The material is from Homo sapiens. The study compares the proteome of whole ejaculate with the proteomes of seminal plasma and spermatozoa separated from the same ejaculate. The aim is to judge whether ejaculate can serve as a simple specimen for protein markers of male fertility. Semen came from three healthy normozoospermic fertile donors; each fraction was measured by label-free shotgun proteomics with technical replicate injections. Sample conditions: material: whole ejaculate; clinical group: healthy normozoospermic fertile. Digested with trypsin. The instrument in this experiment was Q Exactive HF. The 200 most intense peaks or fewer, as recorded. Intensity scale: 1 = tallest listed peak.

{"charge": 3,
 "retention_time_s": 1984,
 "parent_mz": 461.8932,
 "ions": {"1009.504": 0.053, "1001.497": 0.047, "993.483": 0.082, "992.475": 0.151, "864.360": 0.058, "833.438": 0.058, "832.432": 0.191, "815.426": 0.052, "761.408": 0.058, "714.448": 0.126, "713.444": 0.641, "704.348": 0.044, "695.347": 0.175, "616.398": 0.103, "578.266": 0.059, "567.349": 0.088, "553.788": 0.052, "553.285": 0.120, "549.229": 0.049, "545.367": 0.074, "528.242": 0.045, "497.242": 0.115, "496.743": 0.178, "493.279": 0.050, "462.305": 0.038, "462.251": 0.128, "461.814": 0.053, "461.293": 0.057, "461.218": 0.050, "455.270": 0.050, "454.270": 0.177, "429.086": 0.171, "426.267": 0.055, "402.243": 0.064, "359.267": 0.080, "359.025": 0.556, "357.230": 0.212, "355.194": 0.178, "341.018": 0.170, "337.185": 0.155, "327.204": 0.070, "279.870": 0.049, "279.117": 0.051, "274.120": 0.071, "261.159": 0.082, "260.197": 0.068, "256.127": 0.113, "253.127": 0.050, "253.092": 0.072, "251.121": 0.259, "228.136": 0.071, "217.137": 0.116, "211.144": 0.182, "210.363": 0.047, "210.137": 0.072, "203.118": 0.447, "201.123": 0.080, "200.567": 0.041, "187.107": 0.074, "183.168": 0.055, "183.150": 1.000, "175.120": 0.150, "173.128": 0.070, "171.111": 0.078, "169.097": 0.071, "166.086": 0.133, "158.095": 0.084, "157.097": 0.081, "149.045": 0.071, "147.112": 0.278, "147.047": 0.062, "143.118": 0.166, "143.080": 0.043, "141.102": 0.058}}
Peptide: FMLC[Carbamidomethyl]AGRWTGGK
How sure: 0.99
Modifications: carbamidomethylation on C4 | Elemental formula: C61H94N18O15S2 | Intensity explained: 17% | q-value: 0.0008 | Measured neutral mass: 1382.658 Da
Ions assigned:
ion	m/z
y1	147.112
y3	261.159
y7	761.408
y9	992.475
y9(2+)	496.743
y10(2+)	553.285
b2	279.117
y2-17	187.107
y8-17	815.426
a2	251.121
y9(2+) iso1	497.242
y10(2+) iso1	553.788
y9 iso1	993.483